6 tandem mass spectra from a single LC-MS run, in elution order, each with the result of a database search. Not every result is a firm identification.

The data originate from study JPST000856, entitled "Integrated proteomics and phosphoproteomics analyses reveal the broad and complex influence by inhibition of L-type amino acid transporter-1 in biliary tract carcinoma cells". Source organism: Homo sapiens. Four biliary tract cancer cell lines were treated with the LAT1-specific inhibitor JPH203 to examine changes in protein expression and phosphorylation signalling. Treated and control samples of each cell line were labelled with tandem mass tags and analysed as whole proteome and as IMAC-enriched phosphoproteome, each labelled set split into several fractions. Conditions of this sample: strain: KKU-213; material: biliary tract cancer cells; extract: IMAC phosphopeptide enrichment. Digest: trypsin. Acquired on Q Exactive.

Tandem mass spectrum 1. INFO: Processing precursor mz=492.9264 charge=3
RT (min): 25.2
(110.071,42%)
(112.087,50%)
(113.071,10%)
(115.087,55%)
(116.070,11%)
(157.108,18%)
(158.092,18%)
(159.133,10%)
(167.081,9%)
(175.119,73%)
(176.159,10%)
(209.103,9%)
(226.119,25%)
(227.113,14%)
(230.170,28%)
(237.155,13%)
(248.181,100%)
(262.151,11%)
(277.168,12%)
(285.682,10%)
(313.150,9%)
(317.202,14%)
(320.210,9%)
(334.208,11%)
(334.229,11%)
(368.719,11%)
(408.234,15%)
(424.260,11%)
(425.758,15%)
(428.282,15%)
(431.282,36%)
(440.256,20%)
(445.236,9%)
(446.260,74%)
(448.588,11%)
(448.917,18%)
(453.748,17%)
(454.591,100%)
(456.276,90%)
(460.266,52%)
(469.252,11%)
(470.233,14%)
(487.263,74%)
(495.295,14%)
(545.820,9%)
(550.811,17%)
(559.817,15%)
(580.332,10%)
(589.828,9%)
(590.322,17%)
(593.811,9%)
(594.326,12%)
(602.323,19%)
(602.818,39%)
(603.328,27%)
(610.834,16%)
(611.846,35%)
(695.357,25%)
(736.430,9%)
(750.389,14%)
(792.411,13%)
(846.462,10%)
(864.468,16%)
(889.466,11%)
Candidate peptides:
1. (+229.16)-SRPPS(+79.97)RPQSR [0.99]
Molecular formula: C55[13C]4H103N21[15N]O20P
Calculated mass: 1475.7561 Da
Share of listed intensity explained: 37%
Protein's organism: Homo sapiens
What each peak is:
(110.071,42%) [none]
(112.087,50%) [immonium R-NH3]
(113.071,10%) [none]
(115.087,55%) [none]
(116.070,11%) [none]
(157.108,18%) [y1-H2O]
(158.092,18%) [y1-NH3]
(159.133,10%) [none]
(167.081,9%) [none]
(175.119,73%) [y1]
(176.159,10%) [none]
(209.103,9%) [none]
(226.119,25%) [none]
(227.113,14%) [none]
(230.170,28%) [whole tag]
(237.155,13%) [b2^2+]
(248.181,100%) [none]
(262.151,11%) [y2]
(277.168,12%) [b3-NH3^2+]
(285.682,10%) [b3^2+]
(313.150,9%) [internal-PQS]
(317.202,14%) [b1]
(320.210,9%) [none]
(334.208,11%) [b4^2+]
(334.229,11%) [none]
(368.719,11%) [b5-H3PO4^2+]
(408.234,15%) [none]
(424.260,11%) [none]
(425.758,15%) [none]
(428.282,15%) [none]
(431.282,36%) [none]
(440.256,20%) [none]
(445.236,9%) [none]
(446.260,74%) [none]
(448.588,11%) [none]
(448.917,18%) [none]
(453.748,17%) [y8-H3PO4^2+]
(454.591,100%) [none]
(456.276,90%) [b2-NH3]
(460.266,52%) [p-H3PO4^3+]
(469.252,11%) [y4-H2O]
(470.233,14%) [y4-NH3]
(487.263,74%) [y4]
(495.295,14%) [b7-H3PO4^2+]
(545.820,9%) [none]
(550.811,17%) [none]
(559.817,15%) [none]
(580.332,10%) [none]
(589.828,9%) [none]
(590.322,17%) [none]
(593.811,9%) [none]
(594.326,12%) [none]
(602.323,19%) [none]
(602.818,39%) [none]
(603.328,27%) [none]
(610.834,16%) [none]
(611.846,35%) [none]
(695.357,25%) [none]
(736.430,9%) [b5-H3PO4]
(750.389,14%) [none]
(792.411,13%) [none]
(846.462,10%) [none]
(864.468,16%) [none]
(889.466,11%) [none]

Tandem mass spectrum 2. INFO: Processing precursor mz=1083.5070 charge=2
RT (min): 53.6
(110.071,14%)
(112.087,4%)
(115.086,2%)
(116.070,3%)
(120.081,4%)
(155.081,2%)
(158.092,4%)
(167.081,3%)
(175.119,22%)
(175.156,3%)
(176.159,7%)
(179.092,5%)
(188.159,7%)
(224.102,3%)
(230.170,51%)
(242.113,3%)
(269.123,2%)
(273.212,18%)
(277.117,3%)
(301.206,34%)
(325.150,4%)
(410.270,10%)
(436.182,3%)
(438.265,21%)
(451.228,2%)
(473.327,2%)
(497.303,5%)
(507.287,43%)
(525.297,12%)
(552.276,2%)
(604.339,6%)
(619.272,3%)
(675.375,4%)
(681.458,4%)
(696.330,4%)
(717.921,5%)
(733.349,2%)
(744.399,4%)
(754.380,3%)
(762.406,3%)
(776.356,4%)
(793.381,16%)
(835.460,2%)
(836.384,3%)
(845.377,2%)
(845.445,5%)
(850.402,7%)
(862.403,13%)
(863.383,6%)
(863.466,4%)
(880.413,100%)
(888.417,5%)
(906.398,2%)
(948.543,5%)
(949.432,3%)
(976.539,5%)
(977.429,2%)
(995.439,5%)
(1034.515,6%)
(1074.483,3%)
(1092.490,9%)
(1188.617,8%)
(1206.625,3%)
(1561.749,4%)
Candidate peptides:
1. (+229.16)-AHSPAST(+79.97)LPN(+0.98)SPGSTFER [0.90]
Molecular formula: C87[13C]4H142N24[15N]O34P
Calculated mass: 2164.9993 Da
Share of listed intensity explained: 81%
Protein's organism: Homo sapiens
What each peak is:
(110.071,14%) [immonium H]
(112.087,4%) [immonium R-NH3]
(115.086,2%) [none]
(116.070,3%) [none]
(120.081,4%) [immonium F]
(155.081,2%) [internal-PG]
(158.092,4%) [y1-NH3]
(167.081,3%) [none]
(175.119,22%) [y1]
(175.156,3%) [none]
(176.159,7%) [none]
(179.092,5%) [none]
(188.159,7%) [none]
(224.102,3%) [internal-SPG-H2O]
(230.170,51%) [whole tag]
(242.113,3%) [internal-SPG]
(269.123,2%) [none]
(273.212,18%) [a1]
(277.117,3%) [internal-FE]
(301.206,34%) [b1]
(325.150,4%) [none]
(410.270,10%) [a2]
(436.182,3%) [none]
(438.265,21%) [b2]
(451.228,2%) [y3]
(473.327,2%) [none]
(497.303,5%) [a3]
(507.287,43%) [b3-H2O]
(525.297,12%) [b3]
(552.276,2%) [y4]
(604.339,6%) [b4-H2O]
(619.272,3%) [internal-PGSTFE]
(675.375,4%) [b5-H2O]
(681.458,4%) [none]
(696.330,4%) [y6]
(717.921,5%) [none]
(733.349,2%) [none]
(744.399,4%) [none]
(754.380,3%) [none]
(762.406,3%) [b6-H2O]
(776.356,4%) [y7-NH3]
(793.381,16%) [y7]
(835.460,2%) [none]
(836.384,3%) [none]
(845.377,2%) [none]
(845.445,5%) [none]
(850.402,7%) [none]
(862.403,13%) [y8-H2O]
(863.383,6%) [y8-NH3]
(863.466,4%) [none]
(880.413,100%) [y8]
(888.417,5%) [none]
(906.398,2%) [none]
(948.543,5%) [none]
(949.432,3%) [none]
(976.539,5%) [b8-H3PO4]
(977.429,2%) [y9-H2O]
(995.439,5%) [y9]
(1034.515,6%) [p-H3PO4^2+]
(1074.483,3%) [none]
(1092.490,9%) [y10]
(1188.617,8%) [b10-H3PO4]
(1206.625,3%) [none]
(1561.749,4%) [none]

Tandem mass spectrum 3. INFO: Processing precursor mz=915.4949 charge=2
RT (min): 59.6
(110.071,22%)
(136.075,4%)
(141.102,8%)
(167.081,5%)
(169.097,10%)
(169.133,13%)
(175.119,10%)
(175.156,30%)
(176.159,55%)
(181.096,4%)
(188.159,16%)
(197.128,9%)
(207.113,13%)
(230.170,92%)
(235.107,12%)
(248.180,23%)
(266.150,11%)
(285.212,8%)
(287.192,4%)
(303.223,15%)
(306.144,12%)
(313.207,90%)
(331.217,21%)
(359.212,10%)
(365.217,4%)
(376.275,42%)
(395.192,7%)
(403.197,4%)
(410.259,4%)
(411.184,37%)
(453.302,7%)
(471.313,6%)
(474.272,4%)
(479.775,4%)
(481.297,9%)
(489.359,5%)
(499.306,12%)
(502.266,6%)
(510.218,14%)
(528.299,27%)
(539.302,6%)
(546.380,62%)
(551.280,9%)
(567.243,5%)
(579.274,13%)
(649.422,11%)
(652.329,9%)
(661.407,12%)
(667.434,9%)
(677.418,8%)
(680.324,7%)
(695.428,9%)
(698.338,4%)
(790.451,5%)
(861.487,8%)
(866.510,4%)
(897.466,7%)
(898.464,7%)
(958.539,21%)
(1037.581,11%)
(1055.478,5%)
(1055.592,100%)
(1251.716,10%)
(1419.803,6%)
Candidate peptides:
1. (+229.16)-T(+79.97)PAPVPPAEDGIK(+229.16) [0.99]
Molecular formula: C74[13C]8H135N16[15N]2O26P
Calculated mass: 1828.9742 Da
Share of listed intensity explained: 51%
Protein's organism: Homo sapiens
What each peak is:
(110.071,22%) [none]
(136.075,4%) [none]
(141.102,8%) [none]
(167.081,5%) [none]
(169.097,10%) [none]
(169.133,13%) [none]
(175.119,10%) [none]
(175.156,30%) [none]
(176.159,55%) [none]
(181.096,4%) [none]
(188.159,16%) [none]
(197.128,9%) [none]
(207.113,13%) [none]
(230.170,92%) [whole tag]
(235.107,12%) [none]
(248.180,23%) [none]
(266.150,11%) [internal-PAP]
(285.212,8%) [none]
(287.192,4%) [none]
(303.223,15%) [none]
(306.144,12%) [none]
(313.207,90%) [none]
(331.217,21%) [none]
(359.212,10%) [none]
(365.217,4%) [internal-PAPV]
(376.275,42%) [y1]
(395.192,7%) [internal-PPAE]
(403.197,4%) [none]
(410.259,4%) [b2-H3PO4]
(411.184,37%) [b1]
(453.302,7%) [none]
(471.313,6%) [none]
(474.272,4%) [none]
(479.775,4%) [y7^2+]
(481.297,9%) [b3-H3PO4]
(489.359,5%) [y2]
(499.306,12%) [none]
(502.266,6%) [none]
(510.218,14%) [internal-PPAED]
(528.299,27%) [y8^2+]
(539.302,6%) [none]
(546.380,62%) [y3]
(551.280,9%) [a3]
(567.243,5%) [internal-PPAEDG]
(579.274,13%) [b3]
(649.422,11%) [none]
(652.329,9%) [none]
(661.407,12%) [y4]
(667.434,9%) [none]
(677.418,8%) [b5-H3PO4]
(680.324,7%) [none]
(695.428,9%) [none]
(698.338,4%) [none]
(790.451,5%) [y5]
(861.487,8%) [y6]
(866.510,4%) [p-H3PO4^2+]
(897.466,7%) [none]
(898.464,7%) [none]
(958.539,21%) [y7]
(1037.581,11%) [y8-H2O]
(1055.478,5%) [none]
(1055.592,100%) [y8]
(1251.716,10%) [y10]
(1419.803,6%) [y12]

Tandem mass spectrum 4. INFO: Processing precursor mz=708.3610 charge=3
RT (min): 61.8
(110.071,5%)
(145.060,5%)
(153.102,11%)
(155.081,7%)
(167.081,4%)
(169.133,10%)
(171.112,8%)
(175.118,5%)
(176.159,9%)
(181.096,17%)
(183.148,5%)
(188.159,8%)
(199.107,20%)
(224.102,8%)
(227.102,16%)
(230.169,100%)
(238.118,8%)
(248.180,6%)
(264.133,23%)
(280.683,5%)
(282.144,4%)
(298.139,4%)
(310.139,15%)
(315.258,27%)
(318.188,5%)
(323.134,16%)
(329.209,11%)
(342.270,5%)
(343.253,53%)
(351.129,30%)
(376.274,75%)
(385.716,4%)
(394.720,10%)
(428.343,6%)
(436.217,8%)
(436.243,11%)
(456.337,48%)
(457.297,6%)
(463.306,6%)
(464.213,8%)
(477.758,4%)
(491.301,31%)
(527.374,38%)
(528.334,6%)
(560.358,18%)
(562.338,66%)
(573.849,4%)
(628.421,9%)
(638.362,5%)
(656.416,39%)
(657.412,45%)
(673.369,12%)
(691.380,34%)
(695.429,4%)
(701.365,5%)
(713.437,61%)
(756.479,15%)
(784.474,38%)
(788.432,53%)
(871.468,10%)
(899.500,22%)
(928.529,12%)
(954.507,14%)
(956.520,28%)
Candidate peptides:
1. (+229.16)-IIAEGAN(+0.98)GPT(+79.97)TPEADK(+229.16) [0.90]
Molecular formula: C83[13C]8H150N19[15N]2O34P
Calculated mass: 2122.0601 Da
Share of listed intensity explained: 73%
What each peak is:
(110.071,5%) [none]
(145.060,5%) [none]
(153.102,11%) [none]
(155.081,7%) [internal-GP]
(167.081,4%) [none]
(169.133,10%) [none]
(171.112,8%) [internal-TP-CO]
(175.118,5%) [none]
(176.159,9%) [none]
(181.096,17%) [internal-TP-H2O]
(183.148,5%) [none]
(188.159,8%) [none]
(199.107,20%) [internal-TP]
(224.102,8%) [none]
(227.102,16%) [internal-PE]
(230.169,100%) [whole tag]
(238.118,8%) [none]
(248.180,6%) [none]
(264.133,23%) [none]
(280.683,5%) [none]
(282.144,4%) [none]
(298.139,4%) [internal-PEA]
(310.139,15%) [none]
(315.258,27%) [a1]
(318.188,5%) [none]
(323.134,16%) [none]
(329.209,11%) [none]
(342.270,5%) [none]
(343.253,53%) [b1]
(351.129,30%) [none]
(376.274,75%) [y1]
(385.716,4%) [y5-H2O^2+]
(394.720,10%) [y5^2+]
(428.343,6%) [a2]
(436.217,8%) [none]
(436.243,11%) [y6-H2O^2+]
(456.337,48%) [b2]
(457.297,6%) [none]
(463.306,6%) [none]
(464.213,8%) [none]
(477.758,4%) [none]
(491.301,31%) [y2]
(527.374,38%) [b3]
(528.334,6%) [none]
(560.358,18%) [none]
(562.338,66%) [y3]
(573.849,4%) [none]
(628.421,9%) [a4]
(638.362,5%) [none]
(656.416,39%) [b4]
(657.412,45%) [none]
(673.369,12%) [y4-H2O]
(691.380,34%) [y4]
(695.429,4%) [b5-H2O]
(701.365,5%) [none]
(713.437,61%) [b5]
(756.479,15%) [a6]
(784.474,38%) [b6]
(788.432,53%) [y5]
(871.468,10%) [y6-H2O]
(899.500,22%) [b7]
(928.529,12%) [a8]
(954.507,14%) [none]
(956.520,28%) [b8]

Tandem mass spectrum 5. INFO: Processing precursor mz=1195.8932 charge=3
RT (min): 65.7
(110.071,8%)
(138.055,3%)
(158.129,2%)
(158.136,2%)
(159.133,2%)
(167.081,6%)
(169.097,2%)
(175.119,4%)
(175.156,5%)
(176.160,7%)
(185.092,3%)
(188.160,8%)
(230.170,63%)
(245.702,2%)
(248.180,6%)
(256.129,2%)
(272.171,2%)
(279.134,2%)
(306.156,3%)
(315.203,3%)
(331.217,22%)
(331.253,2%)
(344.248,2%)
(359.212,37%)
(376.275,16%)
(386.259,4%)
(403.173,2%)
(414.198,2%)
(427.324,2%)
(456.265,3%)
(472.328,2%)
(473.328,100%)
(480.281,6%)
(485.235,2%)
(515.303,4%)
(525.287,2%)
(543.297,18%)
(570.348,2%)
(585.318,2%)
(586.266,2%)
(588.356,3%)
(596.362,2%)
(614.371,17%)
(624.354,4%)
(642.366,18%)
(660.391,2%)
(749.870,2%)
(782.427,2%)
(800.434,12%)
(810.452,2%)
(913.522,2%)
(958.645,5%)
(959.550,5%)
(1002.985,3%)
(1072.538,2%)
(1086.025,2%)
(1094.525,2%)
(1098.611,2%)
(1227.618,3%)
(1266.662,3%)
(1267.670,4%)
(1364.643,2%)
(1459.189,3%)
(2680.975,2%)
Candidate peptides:
1. (+229.16)-EPSVPASC(+57.02)AVSATYERS(+79.97)PS(+79.97)PAHLPDDPK(+229.16) with an M+2 precursor [0.30]
2. (+229.16)-EPSVPASC(+57.02)AVS(+79.97)ATYERS(+79.97)PSPAHLPDDPK(+229.16) with an M+2 precursor [0.10]
3. (+229.16)-EPSVPASC(+57.02)AVS(+79.97)ATYERSPS(+79.97)PAHLPDDPK(+229.16) with an M+2 precursor [0.10]
4. (+229.16)-EPSVPASC(+57.02)AVSATY(+79.97)ERS(+79.97)PSPAHLPDDPK(+229.16) with an M+2 precursor [0.05]
5. anything else [0.45]
What each peak is, taking the likeliest candidate:
(110.071,8%) [immonium H]
(138.055,3%) [none]
(158.129,2%) [none]
(158.136,2%) [none]
(159.133,2%) [none]
(167.081,6%) [internal-PS-H2O]
(169.097,2%) [internal-PA]
(175.119,4%) [none]
(175.156,5%) [none]
(176.160,7%) [none]
(185.092,3%) [internal-PS]
(188.160,8%) [none]
(230.170,63%) [whole tag]
(245.702,2%) [none]
(248.180,6%) [none]
(256.129,2%) [internal-PAS]
(272.171,2%) [none]
(279.134,2%) [none]
(306.156,3%) [internal-PAH]
(315.203,3%) [none]
(331.217,22%) [a1]
(331.253,2%) [none]
(344.248,2%) [none]
(359.212,37%) [b1]
(376.275,16%) [y1]
(386.259,4%) [none]
(403.173,2%) [none]
(414.198,2%) [none]
(427.324,2%) [none]
(456.265,3%) [b2]
(472.328,2%) [none]
(473.328,100%) [y2]
(480.281,6%) [none]
(485.235,2%) [none]
(515.303,4%) [a3]
(525.287,2%) [b3-H2O]
(543.297,18%) [b3]
(570.348,2%) [y3-H2O]
(585.318,2%) [none]
(586.266,2%) [internal-PASC(+57.02)AV]
(588.356,3%) [y3]
(596.362,2%) [none]
(614.371,17%) [a4]
(624.354,4%) [b4-H2O]
(642.366,18%) [b4]
(660.391,2%) [none]
(749.870,2%) [none]
(782.427,2%) [y5-H2O]
(800.434,12%) [y5]
(810.452,2%) [b6]
(913.522,2%) [y6]
(958.645,5%) [none]
(959.550,5%) [none]
(1002.985,3%) [none]
(1072.538,2%) [none]
(1086.025,2%) [none]
(1094.525,2%) [none]
(1098.611,2%) [none]
(1227.618,3%) [b10]
(1266.662,3%) [none]
(1267.670,4%) [none]
(1364.643,2%) [none]
(1459.189,3%) [none]
(2680.975,2%) [none]

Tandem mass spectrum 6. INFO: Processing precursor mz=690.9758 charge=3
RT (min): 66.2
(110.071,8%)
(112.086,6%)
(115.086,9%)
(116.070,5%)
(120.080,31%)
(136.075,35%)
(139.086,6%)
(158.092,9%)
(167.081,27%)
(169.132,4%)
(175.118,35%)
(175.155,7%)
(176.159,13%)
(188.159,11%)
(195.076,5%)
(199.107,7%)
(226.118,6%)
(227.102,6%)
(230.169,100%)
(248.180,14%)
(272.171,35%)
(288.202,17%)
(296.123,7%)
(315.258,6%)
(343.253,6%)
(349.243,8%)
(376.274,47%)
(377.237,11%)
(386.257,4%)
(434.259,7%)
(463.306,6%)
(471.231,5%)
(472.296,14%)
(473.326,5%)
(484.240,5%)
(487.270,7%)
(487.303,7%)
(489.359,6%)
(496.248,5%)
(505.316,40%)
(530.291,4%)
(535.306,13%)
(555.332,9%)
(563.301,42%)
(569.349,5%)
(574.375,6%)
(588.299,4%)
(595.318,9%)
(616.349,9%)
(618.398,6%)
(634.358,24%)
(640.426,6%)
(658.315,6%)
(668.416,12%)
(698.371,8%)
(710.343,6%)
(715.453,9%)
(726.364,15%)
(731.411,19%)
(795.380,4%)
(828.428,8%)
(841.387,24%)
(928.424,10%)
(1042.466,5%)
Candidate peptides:
1. (+229.16)-FGEYN(+0.98)S(+79.97)NMSPEEK(+229.16) [0.80]
2. anything else [0.20]
What each peak is:
(110.071,8%) [none]
(112.086,6%) [none]
(115.086,9%) [none]
(116.070,5%) [none]
(120.080,31%) [immonium F]
(136.075,35%) [immonium Y]
(139.086,6%) [none]
(158.092,9%) [none]
(167.081,27%) [none]
(169.132,4%) [none]
(175.118,35%) [none]
(175.155,7%) [none]
(176.159,13%) [none]
(188.159,11%) [none]
(195.076,5%) [none]
(199.107,7%) [none]
(226.118,6%) [none]
(227.102,6%) [none]
(230.169,100%) [whole tag]
(248.180,14%) [none]
(272.171,35%) [none]
(288.202,17%) [none]
(296.123,7%) [none]
(315.258,6%) [none]
(343.253,6%) [none]
(349.243,8%) [a1]
(376.274,47%) [y1]
(377.237,11%) [b1]
(386.257,4%) [none]
(434.259,7%) [b2]
(463.306,6%) [none]
(471.231,5%) [none]
(472.296,14%) [none]
(473.326,5%) [none]
(484.240,5%) [none]
(487.270,7%) [none]
(487.303,7%) [y2-H2O]
(489.359,6%) [none]
(496.248,5%) [none]
(505.316,40%) [y2]
(530.291,4%) [none]
(535.306,13%) [a3]
(555.332,9%) [none]
(563.301,42%) [b3]
(569.349,5%) [none]
(574.375,6%) [none]
(588.299,4%) [none]
(595.318,9%) [none]
(616.349,9%) [y3-H2O]
(618.398,6%) [none]
(634.358,24%) [y3]
(640.426,6%) [none]
(658.315,6%) [p-H3PO4^3+]
(668.416,12%) [none]
(698.371,8%) [a4]
(710.343,6%) [none]
(715.453,9%) [none]
(726.364,15%) [b4]
(731.411,19%) [y4]
(795.380,4%) [none]
(828.428,8%) [none]
(841.387,24%) [b5]
(928.424,10%) [none]
(1042.466,5%) [none]